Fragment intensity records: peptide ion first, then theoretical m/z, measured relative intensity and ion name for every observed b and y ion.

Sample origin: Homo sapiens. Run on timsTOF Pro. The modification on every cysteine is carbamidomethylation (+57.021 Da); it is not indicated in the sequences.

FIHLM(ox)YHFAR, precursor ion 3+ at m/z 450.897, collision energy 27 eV
```
m/z:246.16; rel:49; ann:y2
m/z:347.18; rel:45; ann:y5++
m/z:393.22; rel:100; ann:y3
m/z:398.22; rel:43; ann:b3
m/z:420.69; rel:40; ann:y6++
m/z:477.24; rel:29; ann:y7++
m/z:530.28; rel:60; ann:y4
m/z:545.77; rel:30; ann:y8++
m/z:658.34; rel:30; ann:b5
m/z:693.35; rel:68; ann:y5
m/z:821.40; rel:31; ann:b6
m/z:840.38; rel:60; ann:y6
m/z:953.47; rel:29; ann:y7
```

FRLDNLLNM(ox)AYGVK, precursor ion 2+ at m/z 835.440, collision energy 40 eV
```
m/z:246.18; rel:55; ann:y2
m/z:303.20; rel:54; ann:y3
m/z:466.27; rel:100; ann:y4
m/z:532.29; rel:68; ann:b4
m/z:537.30; rel:48; ann:y5
m/z:646.33; rel:60; ann:b5
m/z:684.34; rel:89; ann:y6
m/z:759.41; rel:71; ann:b6
m/z:798.38; rel:53; ann:y7
m/z:872.50; rel:49; ann:b7
m/z:986.54; rel:61; ann:b8
m/z:1138.59; rel:41; ann:y10
m/z:1204.61; rel:13; ann:b10
m/z:1253.62; rel:39; ann:y11
m/z:1367.68; rel:14; ann:b11
```

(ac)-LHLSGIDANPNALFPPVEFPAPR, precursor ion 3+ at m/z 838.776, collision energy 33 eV
```
m/z:272.17; rel:4; ann:y2
m/z:293.16; rel:7; ann:b2
m/z:343.21; rel:11; ann:y3
m/z:406.24; rel:15; ann:b3
m/z:440.26; rel:18; ann:y4
m/z:456.75; rel:14; ann:y8++
m/z:482.25; rel:10; ann:b9++
m/z:505.28; rel:100; ann:y9++
m/z:530.77; rel:25; ann:b10++
m/z:550.30; rel:5; ann:b5
m/z:578.81; rel:40; ann:y10++
m/z:587.33; rel:20; ann:y5
m/z:587.80; rel:34; ann:b11++
m/z:623.31; rel:75; ann:b12++
m/z:635.35; rel:8; ann:y11++
m/z:663.38; rel:6; ann:b6
m/z:670.87; rel:19; ann:y12++
m/z:679.86; rel:20; ann:b13++
m/z:716.37; rel:11; ann:y6
m/z:753.39; rel:16; ann:b14++
m/z:776.42; rel:16; ann:y14++
m/z:778.41; rel:10; ann:b7
m/z:801.92; rel:14; ann:b15++
m/z:815.44; rel:8; ann:y7
m/z:833.44; rel:11; ann:y15++
m/z:849.45; rel:8; ann:b8
m/z:850.44; rel:11; ann:b16++
m/z:868.96; rel:14; ann:y16++
m/z:899.98; rel:4; ann:b17++
m/z:912.49; rel:12; ann:y8
m/z:926.47; rel:5; ann:y17++
m/z:963.49; rel:14; ann:b9
m/z:964.50; rel:15; ann:b18++
m/z:1009.55; rel:46; ann:y9
m/z:1011.53; rel:10; ann:y19++
m/z:1156.61; rel:12; ann:y10
m/z:1245.62; rel:11; ann:b12
m/z:1269.70; rel:9; ann:y11
m/z:1340.74; rel:7; ann:y12
m/z:1358.71; rel:16; ann:b13
m/z:1505.77; rel:6; ann:b14
```

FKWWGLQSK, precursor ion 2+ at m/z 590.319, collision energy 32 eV
```
m/z:234.14; rel:23; ann:y2
m/z:276.17; rel:31; ann:b2
m/z:362.20; rel:25; ann:y3
m/z:462.25; rel:25; ann:b3
m/z:475.29; rel:27; ann:y4
m/z:532.31; rel:62; ann:y5
m/z:648.33; rel:12; ann:b4
m/z:705.35; rel:15; ann:b5
m/z:718.39; rel:66; ann:y6
m/z:818.43; rel:4; ann:b6
m/z:904.47; rel:100; ann:y7
m/z:1032.56; rel:23; ann:y8
```

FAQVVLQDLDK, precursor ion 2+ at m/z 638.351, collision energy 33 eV
```
m/z:347.17; rel:83; ann:b3
m/z:446.24; rel:25; ann:b4
m/z:490.25; rel:78; ann:y4
m/z:545.31; rel:40; ann:b5
m/z:618.31; rel:100; ann:y5
m/z:658.39; rel:21; ann:b6
m/z:731.39; rel:40; ann:y6
m/z:830.46; rel:100; ann:y7
m/z:929.53; rel:42; ann:y8
m/z:1057.59; rel:38; ann:y9
m/z:1128.63; rel:27; ann:y10
```

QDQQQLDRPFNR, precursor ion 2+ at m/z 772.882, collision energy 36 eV
```
m/z:372.15; rel:78; ann:b3
m/z:500.21; rel:100; ann:b4
m/z:533.28; rel:45; ann:y4
m/z:628.27; rel:90; ann:b5
m/z:689.38; rel:84; ann:y5
m/z:741.35; rel:87; ann:b6
m/z:856.38; rel:54; ann:b7
m/z:1012.48; rel:32; ann:b8
m/z:1370.64; rel:41; ann:b11
```

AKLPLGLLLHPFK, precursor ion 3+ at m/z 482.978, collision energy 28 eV
```
m/z:200.14; rel:45; ann:b2
m/z:294.18; rel:53; ann:y2
m/z:313.22; rel:19; ann:b3
m/z:391.23; rel:100; ann:y3
m/z:528.29; rel:21; ann:y4
m/z:567.86; rel:44; ann:y10++
m/z:580.38; rel:55; ann:b6
m/z:624.40; rel:56; ann:y11++
m/z:641.38; rel:61; ann:y5
m/z:693.47; rel:28; ann:b7
m/z:754.46; rel:37; ann:y6
m/z:806.55; rel:44; ann:b8
m/z:867.55; rel:27; ann:y7
m/z:924.57; rel:22; ann:y8
m/z:1037.65; rel:27; ann:y9
m/z:1056.69; rel:45; ann:b10
```